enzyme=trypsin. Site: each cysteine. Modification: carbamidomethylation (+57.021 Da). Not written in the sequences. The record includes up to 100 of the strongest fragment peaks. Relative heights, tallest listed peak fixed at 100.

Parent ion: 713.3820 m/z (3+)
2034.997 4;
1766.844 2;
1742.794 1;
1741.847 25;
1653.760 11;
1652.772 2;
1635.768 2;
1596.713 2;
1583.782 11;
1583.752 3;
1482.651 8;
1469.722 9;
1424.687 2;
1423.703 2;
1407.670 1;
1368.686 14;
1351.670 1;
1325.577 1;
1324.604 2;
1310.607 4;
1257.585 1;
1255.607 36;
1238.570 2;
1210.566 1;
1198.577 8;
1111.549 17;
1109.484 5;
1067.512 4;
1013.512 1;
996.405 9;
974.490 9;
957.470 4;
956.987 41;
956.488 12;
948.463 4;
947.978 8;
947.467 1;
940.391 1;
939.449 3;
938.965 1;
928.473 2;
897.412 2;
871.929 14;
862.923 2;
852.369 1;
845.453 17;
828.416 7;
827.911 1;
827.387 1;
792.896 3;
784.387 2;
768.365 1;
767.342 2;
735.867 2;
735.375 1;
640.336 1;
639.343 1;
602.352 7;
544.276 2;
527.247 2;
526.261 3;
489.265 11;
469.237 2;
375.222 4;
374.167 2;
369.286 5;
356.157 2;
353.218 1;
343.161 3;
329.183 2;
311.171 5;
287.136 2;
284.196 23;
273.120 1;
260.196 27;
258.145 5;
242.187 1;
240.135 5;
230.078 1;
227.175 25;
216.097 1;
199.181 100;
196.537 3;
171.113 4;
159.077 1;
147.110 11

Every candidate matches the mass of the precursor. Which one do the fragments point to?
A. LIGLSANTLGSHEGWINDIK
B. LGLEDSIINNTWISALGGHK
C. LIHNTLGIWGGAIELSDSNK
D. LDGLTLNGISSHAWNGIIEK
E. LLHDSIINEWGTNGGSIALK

A, sequence LIGLSANTLGSHEGWINDIK. The b and y ions that match come to 18 for A, 2 for B, 3 for C, 1 for D and 4 for E.

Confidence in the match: 99%
Peaks accounted for:
y2 +IK	260.196
y3 +D	375.222
y4 +N	489.265
y5 +I	602.352
y7 +GW	845.453
y8 +E	974.490
y9 +H	1111.549
y10 +S	1198.577
y11 +G	1255.607
y12 +L	1368.686
y13 +T	1469.722
y13++	735.375
y14 +N	1583.782
y15++ +A	827.911
y16 +S	1741.847
y18++ +GL	956.488
b2 +LI	227.175
b3 +G	284.196
y2-H2O	242.187
y7-NH3	828.416
y8-NH3	957.470
y11-NH3	1238.570
y12-NH3	1351.670
y16-NH3++	862.923
y18-H2O++	947.467
y18-NH3++	947.978
a2	199.181
internal-SA	159.077
internal-IG	171.113
internal-NT	216.097
internal-ND	230.078
internal-GLS-H2O	240.135
internal-GLS	258.145
internal-SAN	273.120
internal-ANT	287.136
internal-NTL-H2O	311.171
internal-NTL	329.183
internal-IND	343.161
internal-SANT	374.167